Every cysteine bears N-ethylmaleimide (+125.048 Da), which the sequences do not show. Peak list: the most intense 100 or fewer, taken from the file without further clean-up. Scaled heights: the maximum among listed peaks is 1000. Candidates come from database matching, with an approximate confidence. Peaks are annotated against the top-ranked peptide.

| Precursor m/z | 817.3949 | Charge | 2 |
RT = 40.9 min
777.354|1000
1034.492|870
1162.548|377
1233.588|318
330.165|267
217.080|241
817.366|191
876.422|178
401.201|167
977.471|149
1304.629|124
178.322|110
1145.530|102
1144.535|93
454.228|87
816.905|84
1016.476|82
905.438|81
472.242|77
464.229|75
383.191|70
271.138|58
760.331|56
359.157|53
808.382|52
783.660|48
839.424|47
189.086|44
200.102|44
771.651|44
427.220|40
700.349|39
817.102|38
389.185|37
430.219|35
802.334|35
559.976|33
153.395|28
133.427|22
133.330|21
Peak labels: 189.086 = a2 | 200.102 = int AQ | 217.080 = b2 | 271.138 = int AAQ | 330.165 = b3 | 383.191 = b4-H2O | 401.201 = b4 | 454.228 = b5-H2O | 464.229 = y4 | 472.242 = b5 | 700.349 = y14-H2O++ | 760.331 = y7-NH3 | 777.354 = y7 | 808.382 = prec-H2O++ | 839.424 = b9-H2O | 876.422 = y8 | 977.471 = y9 | 1016.476 = y10-H2O | 1034.492 = y10 | 1144.535 = y11-H2O | 1145.530 = y11-NH3 | 1162.548 = y11 | 1233.588 = y12 | 1304.629 = y13
Interpretation: SELAAQGTVPSESAMR 99%
Modified residues: none; Formula: C66H112N20O26S; Monoisotopic mass: 1632.7777 Da; Precursor mass error: -1.5 ppm; Matched intensity: 84%; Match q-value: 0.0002; Neutral mass: 1632.775 Da; Order not shown by the fragments: S1-E2, P10-E12, S13-R16

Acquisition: Organisms in this study: Yarrowia lipolytica and Rhodotorula toruloides. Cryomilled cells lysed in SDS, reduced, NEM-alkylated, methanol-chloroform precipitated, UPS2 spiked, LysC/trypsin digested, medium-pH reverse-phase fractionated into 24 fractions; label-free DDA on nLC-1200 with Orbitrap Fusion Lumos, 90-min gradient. Proteins were digested with trypsin. Spectra were acquired by HCD fragmentation.